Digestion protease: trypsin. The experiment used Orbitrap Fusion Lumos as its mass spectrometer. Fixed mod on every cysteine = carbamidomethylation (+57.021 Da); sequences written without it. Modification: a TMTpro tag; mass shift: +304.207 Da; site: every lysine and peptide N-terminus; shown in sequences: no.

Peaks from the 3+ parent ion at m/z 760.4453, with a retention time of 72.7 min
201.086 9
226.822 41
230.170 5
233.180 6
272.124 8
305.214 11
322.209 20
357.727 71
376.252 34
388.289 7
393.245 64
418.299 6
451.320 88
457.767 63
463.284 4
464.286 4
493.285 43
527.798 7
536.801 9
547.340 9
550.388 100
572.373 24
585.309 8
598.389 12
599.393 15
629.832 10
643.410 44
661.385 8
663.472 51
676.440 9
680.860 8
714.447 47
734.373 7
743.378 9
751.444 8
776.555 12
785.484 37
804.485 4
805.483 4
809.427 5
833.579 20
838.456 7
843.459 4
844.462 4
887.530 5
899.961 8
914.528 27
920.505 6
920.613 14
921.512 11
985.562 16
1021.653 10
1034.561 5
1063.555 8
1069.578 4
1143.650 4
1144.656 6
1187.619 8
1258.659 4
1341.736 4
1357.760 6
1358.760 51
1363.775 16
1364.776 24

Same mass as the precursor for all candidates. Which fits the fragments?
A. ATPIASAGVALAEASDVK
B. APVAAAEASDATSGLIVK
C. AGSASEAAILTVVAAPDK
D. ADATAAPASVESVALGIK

Result: B, APVAAAEASDATSGLIVK. Matched fragment ions of the b and y series: 5 for A, 16 for B, 3 for C and 2 for D.

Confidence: 0.90
Fragment matches: {"int. AE": 201.086, "int. AAE": 272.124, "tag ion": 305.214, "b1+": 376.252, "y1+": 451.320, "y2+": 550.388, "b3+": 572.373, "b4+": 643.410, "y3+": 663.472, "b5+": 714.447, "y4+": 776.555, "b6+": 785.484, "y5+": 833.579, "b7+": 914.528, "y6+": 920.613, "b8+": 985.562, "y7+": 1021.653, "b10+": 1187.619, "b11+": 1258.659}